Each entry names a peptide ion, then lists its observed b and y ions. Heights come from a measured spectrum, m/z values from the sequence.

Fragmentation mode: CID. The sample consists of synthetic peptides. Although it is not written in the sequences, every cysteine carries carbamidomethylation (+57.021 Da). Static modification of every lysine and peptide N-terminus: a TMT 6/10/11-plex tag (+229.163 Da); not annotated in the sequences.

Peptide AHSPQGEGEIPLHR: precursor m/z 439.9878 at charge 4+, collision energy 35
175.119[2] = y_1
261.661[39] = y_4^2
263.153[2] = b_3^2
312.178[5] = y_2
318.203[15] = y_5^2
375.708[2] = b_5^2
411.551[11] = y_11^3
425.262[7] = y_3
468.740[5] = b_7^2
497.251[4] = b_8^2
504.267[2] = y_9^2
522.315[38] = y_4
525.298[4] = b_3
528.277[1] = b_13^3
561.773[100] = b_9^2
616.823[2] = y_11^2
618.315[28] = b_10^2

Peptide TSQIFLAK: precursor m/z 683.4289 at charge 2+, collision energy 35
331.218[22] = b_1
376.276[92] = y_1
410.778[2] = y_5^2
418.250[19] = b_2
447.313[62] = y_2
518.324[16] = y_7^2
546.308[74] = b_3
560.397[62] = y_3
659.393[94] = b_4
707.465[100] = y_4
806.461[73] = b_5
820.549[60] = y_5
919.545[53] = b_6
948.608[27] = y_6
990.582[54] = b_7
1035.640[42] = y_7

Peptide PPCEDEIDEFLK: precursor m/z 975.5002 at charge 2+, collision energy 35
376.276[40] = y_1
489.360[23] = y_2
497.295[1] = y_6^2
561.816[2] = y_7^2
584.306[5] = b_3
636.428[24] = y_3
683.851[1] = y_9^2
713.349[23] = b_4
765.471[100] = y_4
812.392[5] = y_11^2
828.376[81] = b_5
880.498[27] = y_5
957.419[42] = b_6
993.582[17] = y_6
1070.503[9] = b_7
1122.624[51] = y_7
1185.530[93] = b_8
1237.651[21] = y_8
1314.572[20] = b_9
1366.694[3] = y_9
1461.641[12] = b_10
1526.725[2] = y_10
1574.725[18] = b_11
1623.777[15] = y_11

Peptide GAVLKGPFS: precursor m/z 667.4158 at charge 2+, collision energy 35
287.192[7] = b_1
350.171[1] = y_3
358.229[20] = b_2
407.193[1] = y_4
457.297[26] = b_3
464.323[60] = b_5^2
492.834[39] = b_6^2
541.360[8] = b_7^2
570.381[25] = b_4
614.895[100] = b_8^2
764.450[32] = y_5
877.534[30] = y_6
927.639[7] = b_5
976.603[15] = y_7
984.661[6] = b_6
1047.640[6] = y_8

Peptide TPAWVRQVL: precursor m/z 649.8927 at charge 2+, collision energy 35
231.170[2] = y_2
331.218[34] = b_1
400.742[1] = y_6^2
428.271[3] = b_2
436.261[2] = y_7^2
470.782[35] = b_6^2
484.787[2] = y_8^2
499.308[10] = b_3
515.330[4] = y_4
534.811[18] = b_7^2
584.345[34] = b_8^2
614.398[6] = y_5
685.387[21] = b_4
784.456[16] = b_5
800.478[7] = y_6
871.515[4] = y_7
940.557[3] = b_6
968.568[100] = y_8

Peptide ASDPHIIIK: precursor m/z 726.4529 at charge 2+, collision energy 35
301.207[3] = b_1
376.276[11] = y_1
388.239[3] = b_2
475.323[5] = y_6^2
489.360[10] = y_2
503.266[100] = b_3
602.444[14] = y_3
715.528[5] = y_4
737.378[4] = b_5
850.462[7] = b_6
852.587[2] = y_5
949.640[82] = y_6
963.546[7] = b_7
1064.667[1] = y_7
1076.630[6] = b_8
1151.699[2] = y_8

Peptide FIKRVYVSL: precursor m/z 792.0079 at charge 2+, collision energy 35
377.239[9] = b_1
481.266[18] = y_4
490.323[6] = b_2
502.344[17] = b_4^2
547.350[4] = y_7^2
551.879[13] = b_5^2
603.892[5] = y_8^2
633.410[56] = b_6^2
682.945[47] = b_7^2
726.461[71] = b_8^2
736.435[100] = y_6
847.581[6] = b_3
1003.682[2] = b_4
1093.693[10] = y_7
1102.750[2] = b_5
1206.777[10] = y_8
1265.813[2] = b_6
1364.882[1] = b_7

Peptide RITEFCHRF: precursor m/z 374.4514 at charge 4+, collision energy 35
166.086[6] = y_1
193.639[4] = b_1^2
207.097[5] = y_4^3
230.127[16] = y_3^2
300.705[9] = b_3^2
310.142[10] = y_4^2
322.187[35] = y_2
365.226[100] = b_4^2
383.676[10] = y_5^2
386.271[2] = b_1
391.873[3] = b_7^3
438.761[88] = b_5^2
443.906[33] = b_8^3
459.246[65] = y_3
498.721[4] = y_7^2
499.355[2] = b_2
518.776[27] = b_6^2
555.263[2] = y_8^2
587.305[6] = b_7^2
619.277[7] = y_4
729.446[1] = b_4
766.345[1] = y_5

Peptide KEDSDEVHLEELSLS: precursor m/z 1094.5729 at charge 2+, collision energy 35
587.428[6] = b_1
631.337[9] = b_7^2
677.335[3] = y_6
699.867[46] = b_8^2
716.471[6] = b_2
756.409[28] = b_9^2
790.419[3] = y_7
820.930[36] = b_10^2
831.498[42] = b_3
885.452[100] = b_11^2
918.530[5] = b_4
927.478[14] = y_8
941.994[73] = b_12^2
985.510[38] = b_13^2
1026.547[5] = y_9
1033.557[64] = b_5
1042.052[23] = b_14^2
1155.589[4] = y_10
1162.599[15] = b_6
1261.668[27] = b_7
1357.648[6] = y_12
1398.727[9] = b_8
1511.811[4] = b_9
1640.853[1] = b_10

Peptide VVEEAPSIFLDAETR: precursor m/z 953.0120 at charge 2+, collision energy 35
276.167[12] = y_2
329.239[25] = b_1
405.209[3] = y_3
428.307[20] = b_2
476.246[60] = y_4
557.350[38] = b_3
574.801[6] = y_10^2
591.273[42] = y_5
686.392[82] = b_4
704.357[62] = y_6
739.362[1] = y_13^2
757.429[85] = b_5
788.896[4] = y_14^2
851.426[18] = y_7
854.482[4] = b_6
941.514[4] = b_7
964.510[5] = y_8
1051.542[6] = y_9
1054.598[24] = b_8
1148.595[100] = y_10
1201.667[41] = b_9
1219.632[57] = y_11
1314.751[25] = b_10
1348.674[36] = y_12
1429.778[72] = b_11
1477.717[32] = y_13
1500.815[6] = b_12
1576.785[59] = y_14
1629.857[20] = b_13
1730.905[12] = b_14

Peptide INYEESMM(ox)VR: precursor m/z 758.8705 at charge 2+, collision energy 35
274.187[6] = y_2
343.254[36] = b_1
457.297[22] = b_2
552.263[3] = y_4
587.747[28] = y_9^2
620.361[17] = b_3
639.295[61] = y_5
749.403[100] = b_4
768.338[14] = y_6
878.446[78] = b_5
897.380[17] = y_7
965.478[25] = b_6
1060.444[17] = y_8
1096.518[25] = b_7
1174.487[56] = y_9
1243.554[17] = b_8
1342.622[22] = b_9

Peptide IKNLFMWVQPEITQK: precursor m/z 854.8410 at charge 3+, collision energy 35
376.276[3] = y_1
464.323[3] = b_4^2
472.784[7] = y_6^2
504.334[4] = y_2
536.814[1] = y_7^2
537.857[8] = b_5^2
603.378[15] = b_6^2
605.382[12] = y_3
696.417[38] = b_7^2
718.466[6] = y_4
745.952[49] = b_8^2
809.981[100] = b_9^2
923.029[6] = b_11^2
927.639[2] = b_4
944.561[62] = y_6
979.571[5] = b_12^2
1030.094[2] = b_13^2
1072.620[12] = y_7
1074.708[3] = b_5
1094.124[1] = b_14^2
1171.688[5] = y_8
1205.748[5] = b_6
1357.768[2] = y_9
1391.827[2] = b_7
1490.896[5] = b_8
1618.954[4] = b_9